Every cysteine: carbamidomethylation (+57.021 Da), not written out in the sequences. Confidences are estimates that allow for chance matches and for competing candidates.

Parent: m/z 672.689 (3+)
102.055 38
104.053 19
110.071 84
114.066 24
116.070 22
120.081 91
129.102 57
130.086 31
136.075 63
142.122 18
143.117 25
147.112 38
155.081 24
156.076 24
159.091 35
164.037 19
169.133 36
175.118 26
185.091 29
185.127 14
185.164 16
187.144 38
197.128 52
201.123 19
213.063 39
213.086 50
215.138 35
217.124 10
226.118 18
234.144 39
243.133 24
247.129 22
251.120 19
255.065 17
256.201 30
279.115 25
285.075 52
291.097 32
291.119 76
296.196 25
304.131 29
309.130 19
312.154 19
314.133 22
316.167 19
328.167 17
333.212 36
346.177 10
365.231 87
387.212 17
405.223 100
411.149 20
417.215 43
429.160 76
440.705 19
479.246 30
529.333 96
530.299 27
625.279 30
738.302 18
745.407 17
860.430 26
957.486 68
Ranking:
- ITMALLESSLPDTDPVVSK, very strong, 99%
Mods: none | Bond coverage: 11 of 18 | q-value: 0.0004 | Cleavage: one end was not made by the enzyme
Annotated peaks:
102.055 38 Imm-E
104.053 19 Imm-M
110.071 84 unassigned
114.066 24 unassigned
116.070 22 unassigned
120.081 91 unassigned
129.102 57 y1-H2O
130.086 31 y1-NH3
136.075 63 unassigned
142.122 18 unassigned
143.117 25 unassigned
147.112 38 y1
155.081 24 unassigned
156.076 24 unassigned
159.091 35 unassigned
164.037 19 unassigned
169.133 36 unassigned
175.118 26 unassigned
185.091 29 unassigned
185.127 14 unassigned
185.164 16 unassigned
187.144 38 a2
197.128 52 b2-H2O
201.123 19 unassigned
213.063 39 unassigned
213.086 50 unassigned
215.138 35 b2
217.124 10 unassigned
226.118 18 unassigned
234.144 39 y2
243.133 24 unassigned
247.129 22 unassigned
251.120 19 unassigned
255.065 17 unassigned
256.201 30 unassigned
279.115 25 unassigned
285.075 52 unassigned
291.097 32 unassigned
291.119 76 unassigned
296.196 25 internal PVV
304.131 29 internal TMA
309.130 19 unassigned
312.154 19 internal DPV
314.133 22 internal PDT
316.167 19 internal MAL
328.167 17 b3-H2O
333.212 36 y3
346.177 10 b3
365.231 87 unassigned
387.212 17 unassigned
405.223 100 unassigned
411.149 20 unassigned
417.215 43 b4
429.160 76 internal PDTD
440.705 19 unassigned
479.246 30 y9++
529.333 96 y5
530.299 27 b5
625.279 30 internal PDTDPV
738.302 18 unassigned
745.407 17 y7
860.430 26 y8
957.486 68 y9

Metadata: The biological source of the sample is Rattus norvegicus. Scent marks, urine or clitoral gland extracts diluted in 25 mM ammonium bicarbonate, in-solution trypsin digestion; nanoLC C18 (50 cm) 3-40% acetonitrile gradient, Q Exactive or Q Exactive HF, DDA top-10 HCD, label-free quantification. The sample: method: nanoLC-MS/MS, data-dependent acquisition, label-free. Proteolysis was carried out with trypsin.